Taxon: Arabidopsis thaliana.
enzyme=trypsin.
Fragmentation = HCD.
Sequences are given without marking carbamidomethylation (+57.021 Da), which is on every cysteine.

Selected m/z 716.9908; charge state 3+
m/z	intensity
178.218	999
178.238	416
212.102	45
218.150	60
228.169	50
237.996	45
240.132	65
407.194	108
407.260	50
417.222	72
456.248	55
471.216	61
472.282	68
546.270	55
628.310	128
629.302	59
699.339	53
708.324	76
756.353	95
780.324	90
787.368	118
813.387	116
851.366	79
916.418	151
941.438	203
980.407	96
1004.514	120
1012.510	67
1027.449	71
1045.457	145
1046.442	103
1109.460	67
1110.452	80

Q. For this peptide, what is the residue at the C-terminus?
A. Arginine, symbol R.

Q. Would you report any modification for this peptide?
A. Yes. To report: oxidation on M14.

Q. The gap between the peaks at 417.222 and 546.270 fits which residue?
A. A residue mass of 129.043, that of glutamate (E), matches the observed gap of 129.048.

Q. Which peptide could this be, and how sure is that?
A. LRDQDQGQVEEASM(ox)ENQR
Confidence in the match: 0.99

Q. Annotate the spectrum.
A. b7++ 407.194; y3 417.222; y4 546.270; b5 628.310; y5-CH4SO 629.302; b6 756.353; y6 780.324; y7-CH4SO 787.368; b7 813.387; y7 851.366; b8 941.438; y8 980.407; y9-CH4SO 1045.457; y9 1109.460

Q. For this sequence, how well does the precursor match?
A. By calculation the m/z is 716.9907, which means an error of +0.2 ppm.

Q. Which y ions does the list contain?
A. y3, y4, y6, y7, y8 and y9.

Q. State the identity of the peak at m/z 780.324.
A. The identity of the m/z 780.324 peak is y6: the last 6 residues (SMENQR), charge 1+.

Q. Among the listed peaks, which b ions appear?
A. b5, b6, b7 and b8.